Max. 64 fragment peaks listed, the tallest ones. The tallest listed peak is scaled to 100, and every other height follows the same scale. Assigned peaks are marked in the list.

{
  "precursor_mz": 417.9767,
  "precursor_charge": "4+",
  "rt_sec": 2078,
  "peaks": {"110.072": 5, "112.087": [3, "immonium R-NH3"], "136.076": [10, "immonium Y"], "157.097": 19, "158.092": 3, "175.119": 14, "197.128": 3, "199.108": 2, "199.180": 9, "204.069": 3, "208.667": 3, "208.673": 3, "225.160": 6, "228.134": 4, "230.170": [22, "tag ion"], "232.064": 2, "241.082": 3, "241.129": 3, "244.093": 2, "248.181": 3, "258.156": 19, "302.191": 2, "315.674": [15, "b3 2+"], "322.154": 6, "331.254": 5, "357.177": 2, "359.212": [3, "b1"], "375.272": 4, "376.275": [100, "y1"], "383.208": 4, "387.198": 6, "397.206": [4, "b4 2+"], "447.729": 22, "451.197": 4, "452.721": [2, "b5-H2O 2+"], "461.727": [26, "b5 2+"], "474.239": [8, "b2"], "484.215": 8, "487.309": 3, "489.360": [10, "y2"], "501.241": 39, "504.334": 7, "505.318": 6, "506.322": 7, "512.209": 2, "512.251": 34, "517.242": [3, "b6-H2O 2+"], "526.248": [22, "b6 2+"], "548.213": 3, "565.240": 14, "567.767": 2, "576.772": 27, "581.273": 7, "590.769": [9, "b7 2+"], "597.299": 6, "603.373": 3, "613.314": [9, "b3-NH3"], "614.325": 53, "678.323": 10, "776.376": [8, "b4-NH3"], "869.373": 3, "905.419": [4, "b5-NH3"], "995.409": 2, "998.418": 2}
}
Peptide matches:
#1 (tmt)-EDRYEEEIK(tmt) (99%)
Mods: a TMT 6/10/11-plex tag on the N-terminus and a TMT 6/10/11-plex tag on K9
Chemical formula: C67[13C]8H119N15[15N]2O25
Monoisotopic mass: 1667.8772 Da
Explained intensity: 39%
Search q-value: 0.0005
Source protein: Tropomyosin alpha-1 chain (TPM1, P09493)
Position in protein: 218-226
Species: Homo sapiens
Precursor neutral mass: 1667.878 Da
Stretches of unproven order: none

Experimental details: Derived from Homo sapiens. Proteins were subjected to digestion with trypsin. Spectra from Q Exactive HF, fragmentation method HCD.